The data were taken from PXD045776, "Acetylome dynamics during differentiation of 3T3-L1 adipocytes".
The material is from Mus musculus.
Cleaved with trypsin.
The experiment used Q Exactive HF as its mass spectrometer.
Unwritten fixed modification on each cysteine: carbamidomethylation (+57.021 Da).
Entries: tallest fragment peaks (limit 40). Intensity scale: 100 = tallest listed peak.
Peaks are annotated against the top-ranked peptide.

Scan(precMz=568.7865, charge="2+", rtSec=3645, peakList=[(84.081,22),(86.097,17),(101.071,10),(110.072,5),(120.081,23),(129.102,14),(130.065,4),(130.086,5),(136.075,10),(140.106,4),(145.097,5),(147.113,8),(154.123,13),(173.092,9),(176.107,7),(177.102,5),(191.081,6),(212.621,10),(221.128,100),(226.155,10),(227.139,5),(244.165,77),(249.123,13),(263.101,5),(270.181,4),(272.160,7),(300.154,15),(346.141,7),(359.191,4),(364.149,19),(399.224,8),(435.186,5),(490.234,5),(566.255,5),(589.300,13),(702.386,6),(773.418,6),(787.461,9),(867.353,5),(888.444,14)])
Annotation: y1 +K 147.113, y2 +P 244.165, y3 +D 359.191, y4 +M 490.234, y5 +V 589.300, y6 +I 702.386, y7 +A 773.418, y8 +D 888.444, b2 +TF 249.123, b3 +D 364.149, b4 +A 435.186, y1-H2O 129.102, y1-NH3 130.086, y2-H2O 226.155, y2-NH3 227.139, b3-H2O 346.141, a2 221.128, internal FD 263.101, internal DAI 300.154, internal DAIV 399.224, immonium K-NH3 84.081, immonium L/I 86.097, immonium F 120.081
Top candidate: TFDAIVMDPK 99%
Mods: none; Calculated mass: 1135.5583 Da; Precursor error: +0.1 ppm; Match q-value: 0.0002; Source protein: Protein disulfide-isomerase A4 (Pdia4, P08003); Measured neutral mass: 1135.558 Da